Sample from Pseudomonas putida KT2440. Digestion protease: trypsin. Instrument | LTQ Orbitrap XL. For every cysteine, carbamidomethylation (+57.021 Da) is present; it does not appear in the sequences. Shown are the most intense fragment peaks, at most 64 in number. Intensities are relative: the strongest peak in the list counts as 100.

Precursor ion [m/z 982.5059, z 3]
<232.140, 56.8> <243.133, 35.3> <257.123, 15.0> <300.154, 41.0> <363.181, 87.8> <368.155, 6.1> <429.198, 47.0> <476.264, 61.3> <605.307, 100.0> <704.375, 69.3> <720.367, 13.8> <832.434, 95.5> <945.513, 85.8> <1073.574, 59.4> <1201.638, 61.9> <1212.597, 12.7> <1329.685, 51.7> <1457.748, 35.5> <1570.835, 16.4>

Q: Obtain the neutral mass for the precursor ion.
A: 2944.496 Da, the result of (m/z minus 1.00728) times 3.

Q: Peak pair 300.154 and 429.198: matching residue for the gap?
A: The two peaks differ by 129.044; this matches glutamate (E), residue mass 129.043.

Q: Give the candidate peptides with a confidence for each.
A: {"GELEITDLNNLYLQQQQLQVEIMGR": 0.99}

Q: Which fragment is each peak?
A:
mz,ion
605.307,y5
832.434,y7
363.181,y3
945.513,y8
704.375,y6
1201.638,y10
476.264,y4
1073.574,y9
232.140,y2
1329.685,y11
429.198,b4
300.154,b3
1457.748,y12
243.133,internal EL
1570.835,y13
257.123,internal QQ
720.367,y12-H2O 2+